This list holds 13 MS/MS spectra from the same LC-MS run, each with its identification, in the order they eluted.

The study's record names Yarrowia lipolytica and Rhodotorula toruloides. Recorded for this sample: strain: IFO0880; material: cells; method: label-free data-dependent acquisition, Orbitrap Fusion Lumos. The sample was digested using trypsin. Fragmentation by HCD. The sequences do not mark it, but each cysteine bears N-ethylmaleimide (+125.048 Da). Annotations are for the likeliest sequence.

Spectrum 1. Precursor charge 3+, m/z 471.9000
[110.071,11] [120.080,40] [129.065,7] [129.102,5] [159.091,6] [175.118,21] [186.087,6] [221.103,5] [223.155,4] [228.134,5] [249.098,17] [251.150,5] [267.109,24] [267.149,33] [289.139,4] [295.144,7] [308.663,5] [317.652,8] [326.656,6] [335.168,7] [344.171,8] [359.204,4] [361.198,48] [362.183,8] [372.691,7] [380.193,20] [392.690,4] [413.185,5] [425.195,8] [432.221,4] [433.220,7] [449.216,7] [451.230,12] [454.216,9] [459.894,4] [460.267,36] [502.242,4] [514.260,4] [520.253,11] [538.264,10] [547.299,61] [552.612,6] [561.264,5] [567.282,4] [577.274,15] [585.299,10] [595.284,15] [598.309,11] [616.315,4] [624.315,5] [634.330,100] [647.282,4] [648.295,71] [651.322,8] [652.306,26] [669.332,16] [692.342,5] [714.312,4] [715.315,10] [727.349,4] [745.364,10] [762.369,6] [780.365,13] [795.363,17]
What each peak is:
y5	634.330
y4	547.299
y2	361.198
y3	460.267
b7	652.306
b2	267.109
y1	175.118
b3	380.193
b2-18	249.098
b6	595.284
b6-18	577.274
b8	780.365
b4	451.230
imm(H)	110.071
b5-18	520.253
b5	538.264
y6-17	745.364
y2-17	344.171
b9-18^2	425.195
b7-18^2	317.652
b3-18	362.183
y6-18^2	372.691
b4-18	433.220
b7^2	326.656
int(GQ)	186.087
imm(W)	159.091
y5-18^2	308.663
int(HI)	251.150
y5-18	616.315
int(HI-28)	223.155
b6-18^2	289.139
Sequence: EHIASGGQSSVWR (prob. 0.99)
Intensity explained: 61%
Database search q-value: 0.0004

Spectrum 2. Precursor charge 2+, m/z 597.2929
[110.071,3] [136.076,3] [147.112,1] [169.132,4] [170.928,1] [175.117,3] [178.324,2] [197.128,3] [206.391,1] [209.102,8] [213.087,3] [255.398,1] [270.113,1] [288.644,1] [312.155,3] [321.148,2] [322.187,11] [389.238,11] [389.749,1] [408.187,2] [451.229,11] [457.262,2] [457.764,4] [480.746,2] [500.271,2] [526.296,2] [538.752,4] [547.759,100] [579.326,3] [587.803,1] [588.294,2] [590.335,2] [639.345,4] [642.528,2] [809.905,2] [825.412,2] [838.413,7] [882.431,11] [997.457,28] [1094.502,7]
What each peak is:
y10^2	547.759
y9	997.457
y8	882.431
y10	1094.502
a2	169.132
y10-18^2	538.752
y5	639.345
int(PD)	213.087
imm(Y)	136.076
y1	175.117
b3	312.155
b2	197.128
y7	825.412
b5-18	408.187
Sequence: VPDGGETTVYR (prob. 0.99)
Intensity explained: 67%
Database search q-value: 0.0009

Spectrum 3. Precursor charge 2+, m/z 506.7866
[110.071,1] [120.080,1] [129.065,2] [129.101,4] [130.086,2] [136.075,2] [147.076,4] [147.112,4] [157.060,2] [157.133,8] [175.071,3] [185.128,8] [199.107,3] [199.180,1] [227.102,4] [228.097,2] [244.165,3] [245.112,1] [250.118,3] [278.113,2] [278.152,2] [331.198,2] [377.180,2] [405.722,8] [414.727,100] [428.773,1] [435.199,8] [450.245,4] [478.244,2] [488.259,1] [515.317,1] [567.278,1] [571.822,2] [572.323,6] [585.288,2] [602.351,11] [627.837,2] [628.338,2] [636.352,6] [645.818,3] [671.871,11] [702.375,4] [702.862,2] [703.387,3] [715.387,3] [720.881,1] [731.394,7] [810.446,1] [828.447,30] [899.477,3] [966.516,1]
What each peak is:
y8^2	414.727
y8	828.447
y6	602.351
a2	157.133
y8-18^2	405.722
b2	185.128
y7	731.394
int(PE)	227.102
y1	147.112
y9^2	450.245
y1-18	129.101
int(PE-28)	199.107
y9	899.477
y2	244.165
int(PESLAS)	585.288
y3	331.198
y1-17	130.086
y5	515.317
Sequence: IAPESLASPK (prob. 0.99)
Intensity explained: 69%
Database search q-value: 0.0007

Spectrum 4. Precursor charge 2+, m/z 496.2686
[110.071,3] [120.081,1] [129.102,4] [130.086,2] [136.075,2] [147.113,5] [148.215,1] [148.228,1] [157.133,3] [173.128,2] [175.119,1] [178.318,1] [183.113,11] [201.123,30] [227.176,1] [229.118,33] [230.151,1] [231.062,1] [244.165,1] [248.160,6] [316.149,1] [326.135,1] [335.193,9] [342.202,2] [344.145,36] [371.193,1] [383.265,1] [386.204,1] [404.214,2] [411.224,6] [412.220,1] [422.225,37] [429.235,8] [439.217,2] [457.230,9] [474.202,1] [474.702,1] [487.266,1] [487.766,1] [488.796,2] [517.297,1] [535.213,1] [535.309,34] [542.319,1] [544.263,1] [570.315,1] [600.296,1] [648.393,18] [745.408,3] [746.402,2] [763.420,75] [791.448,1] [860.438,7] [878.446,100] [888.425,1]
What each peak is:
y8	878.446
y7	763.420
y4	422.225
b3	344.145
y5	535.309
b2	229.118
a2	201.123
y6	648.393
y3	335.193
b4	457.230
a4	429.235
y8-18	860.438
y2	248.160
y1	147.113
y1-18	129.102
y7-18	745.408
int(DLI)	342.202
b4-18	439.217
y4-18	404.214
y1-17	130.086
prec-18^2 M+1	487.766
y2-18	230.151
y5-18	517.297
b3-18	326.135
prec-18^2	487.266
int(DD)	231.062
a5	542.319
b5	570.315
a3	316.149
int(LI)	227.176
Sequence: IDDLISSTK (prob. 0.99)
Intensity explained: 90%
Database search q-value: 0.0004

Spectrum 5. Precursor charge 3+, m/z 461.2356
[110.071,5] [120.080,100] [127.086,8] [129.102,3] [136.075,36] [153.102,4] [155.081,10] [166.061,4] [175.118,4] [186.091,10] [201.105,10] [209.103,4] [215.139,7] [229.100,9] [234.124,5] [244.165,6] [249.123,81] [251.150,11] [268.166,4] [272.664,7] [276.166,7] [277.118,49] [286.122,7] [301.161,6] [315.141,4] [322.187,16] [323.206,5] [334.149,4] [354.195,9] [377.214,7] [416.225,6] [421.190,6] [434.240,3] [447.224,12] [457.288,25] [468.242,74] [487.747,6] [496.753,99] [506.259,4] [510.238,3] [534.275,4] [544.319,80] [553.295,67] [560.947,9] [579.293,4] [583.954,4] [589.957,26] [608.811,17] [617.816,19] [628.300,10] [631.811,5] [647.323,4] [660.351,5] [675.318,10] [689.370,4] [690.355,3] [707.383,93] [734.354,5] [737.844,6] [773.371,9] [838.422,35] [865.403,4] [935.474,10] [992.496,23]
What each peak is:
imm(F)	120.080
y9^2	496.753
y6	707.383
a2	249.123
y5	544.319
y8^2	468.242
y10^2	553.295
b2	277.118
imm(Y)	136.075
y7	838.422
y4	457.288
y9	992.496
y11^2	617.816
y11-18^2	608.811
b4	447.224
y8	935.474
b6	675.318
int(GP)	155.081
int(PM-28)	201.105
int(PM)	229.100
y6^2	354.195
int(GP-28)	127.086
y5^2	272.664
int(GPM)	286.122
y2	244.165
y9-18^2	487.747
int(SGR)	301.161
int(IGP)	268.166
a6	647.323
y6-18	689.370
y6-17	690.355
y1-18	129.102
Sequence: FEIGPMYSGRPK (prob. 0.99)
Intensity explained: 81%
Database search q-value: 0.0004

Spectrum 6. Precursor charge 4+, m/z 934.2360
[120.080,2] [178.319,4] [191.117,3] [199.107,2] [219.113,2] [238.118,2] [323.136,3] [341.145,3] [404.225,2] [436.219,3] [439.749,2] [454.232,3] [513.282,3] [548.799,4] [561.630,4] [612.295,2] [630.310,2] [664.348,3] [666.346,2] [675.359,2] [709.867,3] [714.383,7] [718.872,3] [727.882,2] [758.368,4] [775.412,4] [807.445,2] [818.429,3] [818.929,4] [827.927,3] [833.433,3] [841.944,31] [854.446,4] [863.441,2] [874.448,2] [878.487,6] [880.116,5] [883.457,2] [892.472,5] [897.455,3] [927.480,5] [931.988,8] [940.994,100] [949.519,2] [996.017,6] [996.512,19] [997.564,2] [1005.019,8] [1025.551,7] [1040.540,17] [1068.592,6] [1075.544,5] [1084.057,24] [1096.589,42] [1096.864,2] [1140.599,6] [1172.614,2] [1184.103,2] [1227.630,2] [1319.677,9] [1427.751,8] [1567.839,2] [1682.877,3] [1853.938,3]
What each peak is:
y18^2	940.994
b11	1096.589
y16^2	841.944
y21^2	1084.057
y19-17^2	996.512
y20^2	1040.540
y26^2	1319.677
y13	1427.751
y19^2	1005.019
y18-18^2	931.988
y13^2	714.383
b10	1025.551
y19-18^2	996.017
y22^2	1140.599
a11	1068.592
b19^2	927.480
y26^3	880.116
y21-17^2	1075.544
y17^2	892.472
b18-18^2	854.446
y16^3	561.630
b11^2	548.799
b16-18^2	775.412
b17-18^2	818.929
b10^2	513.282
b17^2	827.927
b15-18^2	718.872
y16	1682.877
a2	191.117
y16-17^2	833.433
int(PTPSA)	454.232
b19	1853.938
b15^2	727.882
y35^3	1172.614
int(PT)	199.107
b16	1567.839
y24^2	1227.630
y23^2	1184.103
b14-18^2	675.359
y17-18^2	883.457
imm(F)	120.080
b18^2	863.441
b2	219.113
Sequence: FAPIRPSNAAAPSSSLSAQPTPSAPSSSNINRQPSLK (prob. 0.90)
Intensity explained: 87%
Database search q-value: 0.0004
Protein's organism: Rhodotorula toruloides

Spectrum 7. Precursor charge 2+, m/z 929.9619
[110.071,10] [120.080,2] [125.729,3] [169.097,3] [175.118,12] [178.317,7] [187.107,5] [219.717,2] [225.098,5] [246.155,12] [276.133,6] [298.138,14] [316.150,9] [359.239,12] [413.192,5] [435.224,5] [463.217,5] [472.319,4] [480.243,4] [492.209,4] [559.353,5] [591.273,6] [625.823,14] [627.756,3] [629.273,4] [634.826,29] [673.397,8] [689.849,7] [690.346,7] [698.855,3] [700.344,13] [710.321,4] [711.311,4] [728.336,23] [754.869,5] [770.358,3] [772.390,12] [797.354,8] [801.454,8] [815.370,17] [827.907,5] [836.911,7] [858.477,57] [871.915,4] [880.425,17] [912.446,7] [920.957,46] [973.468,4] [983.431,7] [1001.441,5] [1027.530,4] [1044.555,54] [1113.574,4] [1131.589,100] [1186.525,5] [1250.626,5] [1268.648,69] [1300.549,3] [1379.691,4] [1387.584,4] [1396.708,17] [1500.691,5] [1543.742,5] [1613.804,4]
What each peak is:
y10	1131.589
y11	1268.648
y8	858.477
y9	1044.555
prec-18^2	920.957
y11^2	634.826
b6	728.336
y15^2	880.425
b7	815.370
y12	1396.708
b3-18	298.138
y11-18^2	625.823
y1	175.118
y3	359.239
y13^2	772.390
y2	246.155
imm(H)	110.071
b3	316.150
y6	673.397
b7-18	797.354
y7	801.454
y12-17^2	690.346
y12-18^2	689.849
y14^2	836.911
b8-18	983.431
int(FQ)	276.133
b5	591.273
y14-18^2	827.907
int(HS)	225.098
y5	559.353
y11-18	1250.626
b13	1500.691
b10	1186.525
b2	187.107
b4	463.217
b8	1001.441
int(FQH)	413.192
a4	435.224
y15-17^2	871.915
int(SEFQ)	492.209
y10-18	1113.574
y12-17	1379.691
b6-18	710.321
y4	472.319
b12	1387.584
y9-17	1027.530
b6-17	711.311
y12^2	698.855
b2-18	169.097
imm(F)	120.080
Sequence: VSEFQHSWGQNSIIAR (prob. 0.99)
Intensity explained: 91%
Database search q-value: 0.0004

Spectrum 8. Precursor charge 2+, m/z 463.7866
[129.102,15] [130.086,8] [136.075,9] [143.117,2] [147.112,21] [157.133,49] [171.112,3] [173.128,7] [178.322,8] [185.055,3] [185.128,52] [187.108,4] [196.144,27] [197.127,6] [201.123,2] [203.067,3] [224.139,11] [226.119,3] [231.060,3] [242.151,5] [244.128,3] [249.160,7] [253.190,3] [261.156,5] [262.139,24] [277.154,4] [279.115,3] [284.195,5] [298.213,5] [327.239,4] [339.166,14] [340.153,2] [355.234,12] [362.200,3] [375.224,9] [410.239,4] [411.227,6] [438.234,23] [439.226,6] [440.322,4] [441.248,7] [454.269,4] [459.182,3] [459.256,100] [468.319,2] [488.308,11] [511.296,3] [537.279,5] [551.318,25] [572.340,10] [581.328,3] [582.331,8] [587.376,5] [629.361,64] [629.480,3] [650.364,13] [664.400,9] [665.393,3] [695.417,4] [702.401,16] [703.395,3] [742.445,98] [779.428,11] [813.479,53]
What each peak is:
y5	459.256
y8	742.445
y7	629.361
y9	813.479
b2	185.128
a2	157.133
y1	147.112
y1-18	129.102
b4	355.234
y6	572.340
y1-17	130.086
y5-18	441.248
y3	261.156
int(ALG)	242.151
int(LGI)	284.195
b3	298.213
a5	440.322
a4	327.239
y2-17	187.108
y3-17	244.128
y4	362.200
int(LG)	171.112
int(LG-28)	143.117
b5	468.319
Sequence: IALGIPTGGK (prob. 0.99)
Intensity explained: 63%
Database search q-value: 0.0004

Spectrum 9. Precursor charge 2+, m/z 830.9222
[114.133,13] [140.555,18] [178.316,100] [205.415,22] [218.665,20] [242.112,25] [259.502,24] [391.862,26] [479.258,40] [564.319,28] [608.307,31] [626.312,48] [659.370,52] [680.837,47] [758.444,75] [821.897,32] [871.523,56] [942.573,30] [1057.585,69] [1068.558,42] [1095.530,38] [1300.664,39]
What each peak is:
y7	758.444
y10	1057.585
y8	871.523
y6	659.370
y12	1300.664
y9	942.573
b3-18	242.112
Sequence: GTTTDQDALVEALQAK (prob. 0.90)
Intensity explained: 40%
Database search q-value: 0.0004

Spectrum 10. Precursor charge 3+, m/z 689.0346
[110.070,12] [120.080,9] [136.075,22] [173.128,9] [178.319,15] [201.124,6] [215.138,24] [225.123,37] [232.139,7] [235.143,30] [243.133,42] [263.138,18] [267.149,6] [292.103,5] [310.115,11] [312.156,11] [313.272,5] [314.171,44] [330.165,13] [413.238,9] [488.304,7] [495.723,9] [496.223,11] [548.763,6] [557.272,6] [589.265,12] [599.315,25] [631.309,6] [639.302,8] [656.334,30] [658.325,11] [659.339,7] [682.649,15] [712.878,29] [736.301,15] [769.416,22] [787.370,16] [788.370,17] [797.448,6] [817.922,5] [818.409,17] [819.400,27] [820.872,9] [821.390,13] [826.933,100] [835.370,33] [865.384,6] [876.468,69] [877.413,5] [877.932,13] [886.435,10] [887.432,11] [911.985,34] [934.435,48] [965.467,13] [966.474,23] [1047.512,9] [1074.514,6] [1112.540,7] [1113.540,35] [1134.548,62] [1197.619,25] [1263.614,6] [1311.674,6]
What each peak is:
y15^2	826.933
y16^2	876.468
b3	314.171
b2	243.133
b2-18	225.123
y17^2	911.985
y12^2	656.334
y13^2	712.878
y11	1197.619
y11^2	599.315
a2	215.138
y14^2	769.416
y15-17^2	818.409
imm(H)	110.070
b4	413.238
y12	1311.674
y2-17	267.149
y15-18^2	817.922
Sequence: [+42.0106]-SLAVDLLNPSAEKTAQTHK (prob. 0.90)
Intensity explained: 45%
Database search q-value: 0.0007
Probable second peptide in the scan: LESIVVECMTK [z=2] - b3 330.165, y5 736.301, y6 835.370, y7 934.435, y9 1134.548

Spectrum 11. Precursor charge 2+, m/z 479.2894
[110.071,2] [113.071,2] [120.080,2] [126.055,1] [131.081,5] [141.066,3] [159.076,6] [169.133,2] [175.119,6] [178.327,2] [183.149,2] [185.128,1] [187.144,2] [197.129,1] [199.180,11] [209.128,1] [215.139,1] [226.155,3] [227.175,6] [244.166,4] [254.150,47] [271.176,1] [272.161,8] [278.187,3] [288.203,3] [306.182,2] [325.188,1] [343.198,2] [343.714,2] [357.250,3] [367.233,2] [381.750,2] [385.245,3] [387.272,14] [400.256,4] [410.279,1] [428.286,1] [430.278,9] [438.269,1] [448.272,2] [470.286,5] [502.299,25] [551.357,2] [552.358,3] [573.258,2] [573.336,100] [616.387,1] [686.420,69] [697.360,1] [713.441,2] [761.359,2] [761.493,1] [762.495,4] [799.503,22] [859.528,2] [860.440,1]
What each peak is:
y5	573.336
y6	686.420
b3-18	254.150
y4	502.299
y7	799.503
y3	387.272
int(LL-28)	199.180
b3	272.161
int(LL)	227.175
y1	175.119
b2	159.076
prec-18^2	470.286
a2	131.081
a3	244.166
y7^2	400.256
a4	357.250
y2	288.203
b4	385.245
b2-18	141.066
y6^2	343.714
b4-18	367.233
int(TL-28)	187.144
int(TL-18)	197.129
y2-17	271.176
int(TL)	215.139
b5-18	438.269
int(LA)	185.128
Sequence: GTLLADVLR (prob. 0.99)
Intensity explained: 85%
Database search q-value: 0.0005

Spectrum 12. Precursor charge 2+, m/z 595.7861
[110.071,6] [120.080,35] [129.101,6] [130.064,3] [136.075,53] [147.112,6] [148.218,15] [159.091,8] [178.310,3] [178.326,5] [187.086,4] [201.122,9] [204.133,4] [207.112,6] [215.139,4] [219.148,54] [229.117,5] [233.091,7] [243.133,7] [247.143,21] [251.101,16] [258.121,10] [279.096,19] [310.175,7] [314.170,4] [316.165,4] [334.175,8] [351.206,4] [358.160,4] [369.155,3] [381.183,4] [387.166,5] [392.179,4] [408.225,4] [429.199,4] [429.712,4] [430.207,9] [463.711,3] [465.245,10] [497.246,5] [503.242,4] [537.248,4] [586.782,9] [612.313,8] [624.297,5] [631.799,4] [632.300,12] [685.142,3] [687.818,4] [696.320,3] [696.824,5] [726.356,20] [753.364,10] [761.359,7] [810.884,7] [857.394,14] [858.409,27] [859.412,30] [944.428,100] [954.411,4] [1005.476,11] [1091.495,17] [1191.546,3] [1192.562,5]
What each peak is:
y9	944.428
a2	219.148
imm(F)	120.080
b2	247.143
y7	726.356
y10	1091.495
y8	857.394
y5	465.245
prec-18^2	586.782
y6	612.313
b3	334.175
y1	147.112
y1-18	129.101
b3-18	316.165
y2	204.133
y8^2	429.199
y10-18^2	537.248
y3	351.206
y4	408.225
y9-18^2	463.711
Sequence: VFSMNFGGFGK (prob. 0.99)
Intensity explained: 48%
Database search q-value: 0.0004
Probable second peptide in the scan: YDLEAWFPHQGEYK [z=3] - b2 279.096, y2 310.175, b3 392.179, y5 624.297, y6 761.359, y7 858.409, y8 1005.476

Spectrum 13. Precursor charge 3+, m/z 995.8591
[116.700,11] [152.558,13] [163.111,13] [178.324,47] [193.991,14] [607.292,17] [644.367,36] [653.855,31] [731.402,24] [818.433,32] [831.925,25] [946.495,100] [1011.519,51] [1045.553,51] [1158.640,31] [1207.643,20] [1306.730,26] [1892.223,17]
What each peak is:
y10	946.495
y11	1045.553
b10	1011.519
y6	644.367
y8	818.433
y12	1158.640
b13^2	653.855
b13	1306.730
b17-18^2	831.925
y7	731.402
b12	1207.643
Sequence: VVVGAHIDGYPVVSGETFIVGASSPITGTR (prob. 0.90)
Intensity explained: 76%
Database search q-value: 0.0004